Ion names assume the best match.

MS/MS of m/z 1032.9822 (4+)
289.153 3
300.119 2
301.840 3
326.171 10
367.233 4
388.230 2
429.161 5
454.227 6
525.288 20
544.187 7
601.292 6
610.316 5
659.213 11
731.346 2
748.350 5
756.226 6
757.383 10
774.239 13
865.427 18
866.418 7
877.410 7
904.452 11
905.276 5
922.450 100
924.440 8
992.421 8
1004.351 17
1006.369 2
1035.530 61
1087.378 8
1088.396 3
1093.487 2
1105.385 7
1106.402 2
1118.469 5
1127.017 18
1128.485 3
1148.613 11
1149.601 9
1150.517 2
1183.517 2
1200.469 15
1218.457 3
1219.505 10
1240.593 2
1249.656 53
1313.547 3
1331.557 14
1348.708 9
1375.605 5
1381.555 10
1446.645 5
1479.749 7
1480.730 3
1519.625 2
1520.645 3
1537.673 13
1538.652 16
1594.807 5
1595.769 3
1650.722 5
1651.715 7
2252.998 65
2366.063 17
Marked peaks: y7^3 289.153; internal PSD 300.119; internal PLD 326.171; b4 367.233; y3 388.230; internal PSDE 429.161; internal PLDQ 454.227; y4 525.288; internal PSDED 544.187; internal PLDQF 601.292; b6 610.316; internal PSDEDD 659.213; b7 757.383; y7 865.427; b8 904.452; y8 922.450; y9 1035.530; y20^2 1127.017; y10 1148.613; y11 1249.656; y12 1348.708; y13 1479.749; b14-H2O 1519.625; b14-NH3 1520.645; b14 1537.673; y14 1594.807; b15 1650.722; b15 isotope 1651.715; y20 2252.998; y21 2366.063
Possible identities:
* GVPLDQFFEDTGC(+57.02)AIILPSDEDDDMVTIIGPQDHVNR - firm, 99%
Mods: carbamidomethylation on C13 | Molecular formula: C178H274N46O63S2 | Error: -2.3 ppm | Protein match: K Homology domain-containing protein (SMACR_06322, A0A8S9A2Y0) | Protein positions: 406-442 | Species: Sordaria macrospora

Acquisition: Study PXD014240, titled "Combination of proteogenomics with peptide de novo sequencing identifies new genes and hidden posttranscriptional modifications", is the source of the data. The sample under study is from Sordaria macrospora. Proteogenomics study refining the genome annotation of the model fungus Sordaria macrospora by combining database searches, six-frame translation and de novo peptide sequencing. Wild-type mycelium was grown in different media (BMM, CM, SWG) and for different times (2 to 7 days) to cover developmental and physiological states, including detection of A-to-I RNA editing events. Experimental condition: strain: R19027 (wild type); genotype: wild type; genome: PRJNA391581; material: mycelium; time: 7 days; medium: BMM liquid medium; method: trypsin digestion, pH 8. Digestion was done with trypsin.